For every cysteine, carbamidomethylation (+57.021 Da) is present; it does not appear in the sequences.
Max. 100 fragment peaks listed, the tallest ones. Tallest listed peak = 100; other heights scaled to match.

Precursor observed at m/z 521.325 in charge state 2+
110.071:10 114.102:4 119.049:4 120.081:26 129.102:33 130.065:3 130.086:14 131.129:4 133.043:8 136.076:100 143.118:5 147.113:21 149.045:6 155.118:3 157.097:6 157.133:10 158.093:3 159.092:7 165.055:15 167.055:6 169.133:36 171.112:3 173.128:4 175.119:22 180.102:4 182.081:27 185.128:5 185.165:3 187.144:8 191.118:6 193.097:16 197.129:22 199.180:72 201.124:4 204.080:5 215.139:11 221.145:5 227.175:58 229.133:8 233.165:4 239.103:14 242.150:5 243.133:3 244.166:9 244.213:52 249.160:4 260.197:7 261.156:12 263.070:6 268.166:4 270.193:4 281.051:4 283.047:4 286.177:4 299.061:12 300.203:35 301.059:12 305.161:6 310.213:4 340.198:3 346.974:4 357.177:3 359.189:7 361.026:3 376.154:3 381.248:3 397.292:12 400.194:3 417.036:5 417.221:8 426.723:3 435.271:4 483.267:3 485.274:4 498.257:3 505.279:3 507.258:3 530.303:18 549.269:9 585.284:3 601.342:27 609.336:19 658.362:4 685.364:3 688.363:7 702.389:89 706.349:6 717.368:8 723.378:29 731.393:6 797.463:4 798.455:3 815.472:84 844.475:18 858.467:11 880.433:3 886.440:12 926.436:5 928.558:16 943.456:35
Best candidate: ILITAIQNR
How sure: 99%
Modified residues: none
Chemical formula: C46H84N14O13
Calculated monoisotopic mass: 1040.6342 Da
Species: Entamoeba histolytica
Observed mass: 1040.635 Da
Fragment matches: 158.093: y1-NH3 | 175.119: y1 | 199.180: a2 | 227.175: b2 | 268.166: internal ITA-H2O | 286.177: internal ITA | 400.194: y3-NH3 | 417.221: y3 | 530.303: y4 | 601.342: y5 | 685.364: y6-NH3 | 702.389: y6 | 797.463: y7-H2O | 815.472: y7 | 928.558: y8
Probable co-eluting peptide: VGYNSSLFR (2+, m/z 521.77): 157.097: b2 | 435.271: y3 | 609.336: y5 | 723.378: y6 | 886.440: y7 | 943.456: y8

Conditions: The sample material stems from Entamoeba histolytica HM-1:IMSS. Proteins were proteolysed with trypsin. The data come from Orbitrap Fusion Lumos.